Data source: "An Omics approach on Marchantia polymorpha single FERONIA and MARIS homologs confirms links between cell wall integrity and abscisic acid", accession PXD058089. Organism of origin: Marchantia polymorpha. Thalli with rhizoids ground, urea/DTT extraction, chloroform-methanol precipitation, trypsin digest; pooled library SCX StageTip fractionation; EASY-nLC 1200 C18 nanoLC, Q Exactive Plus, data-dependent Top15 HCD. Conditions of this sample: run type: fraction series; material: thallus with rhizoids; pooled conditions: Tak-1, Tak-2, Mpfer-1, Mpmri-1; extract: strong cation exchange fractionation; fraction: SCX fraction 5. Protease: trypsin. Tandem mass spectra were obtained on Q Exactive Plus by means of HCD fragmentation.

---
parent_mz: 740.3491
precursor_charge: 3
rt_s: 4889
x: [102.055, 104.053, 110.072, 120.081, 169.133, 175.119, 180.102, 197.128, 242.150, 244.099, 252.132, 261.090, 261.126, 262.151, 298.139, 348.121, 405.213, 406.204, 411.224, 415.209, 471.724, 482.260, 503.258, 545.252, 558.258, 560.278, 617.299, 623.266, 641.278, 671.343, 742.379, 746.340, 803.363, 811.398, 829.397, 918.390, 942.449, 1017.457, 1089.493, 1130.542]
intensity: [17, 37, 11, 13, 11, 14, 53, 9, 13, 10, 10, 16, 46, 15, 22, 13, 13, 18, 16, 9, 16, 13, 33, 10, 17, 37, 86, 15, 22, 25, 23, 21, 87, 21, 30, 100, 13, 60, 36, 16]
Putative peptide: LM[Oxidation]PEAIASMEIVDGEGGPGSSR
How sure: very high
Formula: C91H151N25O35S2
Theoretical neutral mass: 2218.0246 Da
Precursor error: +0.4 ppm
Organism: Marchantia polymorpha
Order not shown by the fragments: L1-M2, P3-A5, S8-E10, G19-S20
Fragment assignments: {"y1": 175.119, "y2": 262.151, "y4": 406.204, "y5": 503.258, "y5++": 252.132, "y6": 560.278, "y7": 617.299, "y8": 746.340, "y9": 803.363, "y10": 918.390, "y11": 1017.457, "y12": 1130.542, "b2": 261.126, "b5": 558.258, "b6": 671.343, "b7": 742.379, "b10": 1089.493, "b2-CH4SO": 197.128, "b8-H2O": 811.398, "b9-H2O": 942.449, "internal-ME": 261.090, "internal-PEA": 298.139, "internal-SME": 348.121, "internal-PEAI": 411.224, "internal-PEAIA": 482.260, "immonium E": 102.055, "immonium M": 104.053}